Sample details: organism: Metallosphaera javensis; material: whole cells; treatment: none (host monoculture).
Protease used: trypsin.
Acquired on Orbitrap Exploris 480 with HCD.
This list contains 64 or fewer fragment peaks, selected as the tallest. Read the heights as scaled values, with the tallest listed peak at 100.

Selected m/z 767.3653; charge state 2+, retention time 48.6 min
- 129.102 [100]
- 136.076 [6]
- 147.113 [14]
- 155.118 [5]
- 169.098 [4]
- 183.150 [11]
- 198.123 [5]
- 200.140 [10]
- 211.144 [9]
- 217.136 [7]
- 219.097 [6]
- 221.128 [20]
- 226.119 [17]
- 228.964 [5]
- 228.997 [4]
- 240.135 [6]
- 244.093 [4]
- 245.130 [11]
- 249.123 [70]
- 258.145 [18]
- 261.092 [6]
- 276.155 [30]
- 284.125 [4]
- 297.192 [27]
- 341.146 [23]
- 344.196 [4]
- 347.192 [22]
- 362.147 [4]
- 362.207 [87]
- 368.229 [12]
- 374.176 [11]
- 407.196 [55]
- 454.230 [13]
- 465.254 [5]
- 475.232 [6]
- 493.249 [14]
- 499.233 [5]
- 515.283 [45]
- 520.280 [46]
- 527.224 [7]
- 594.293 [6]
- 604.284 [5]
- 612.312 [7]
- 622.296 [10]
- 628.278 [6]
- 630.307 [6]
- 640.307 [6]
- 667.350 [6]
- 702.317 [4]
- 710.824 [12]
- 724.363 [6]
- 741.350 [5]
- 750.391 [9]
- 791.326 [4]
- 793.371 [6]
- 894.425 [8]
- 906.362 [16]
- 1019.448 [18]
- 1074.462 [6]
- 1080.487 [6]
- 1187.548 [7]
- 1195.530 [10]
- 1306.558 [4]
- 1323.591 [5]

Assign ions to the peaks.
219.097 y2 +AE | 347.192 y3 +K | 515.283 y5 +PA | 630.307 y6 +D | 793.371 y7 +Y | 894.425 y8 +T | 1080.487 y9 +W | 1195.530 y10 +D | 1323.591 y11 +Q | 710.824 y12^2 +P | 211.144 b2 +LP | 454.230 b4 +QD | 640.307 b5 +W | 741.350 b6 +T | 1019.448 b8 +YD | 1187.548 b10 +PA | 1306.558 y11-17 | 702.317 y12-17^2 | 622.296 b5-18 | 183.150 a2 | 612.312 a5 | 284.125 internal DPA | 297.192 internal PAK | 341.146 internal PQD | 368.229 internal PAKA | 527.224 internal PQDW | 136.076 Y immonium

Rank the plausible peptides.
LPQDWTYDPAKAE
Estimated confidence: firm, 99%

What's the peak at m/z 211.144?
That's b2 at m/z 211.144, in other words the first 2 residues (LP), charge 1+.

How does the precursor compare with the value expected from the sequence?
From the calculated m/z, 767.3646, an error of +0.9 ppm follows.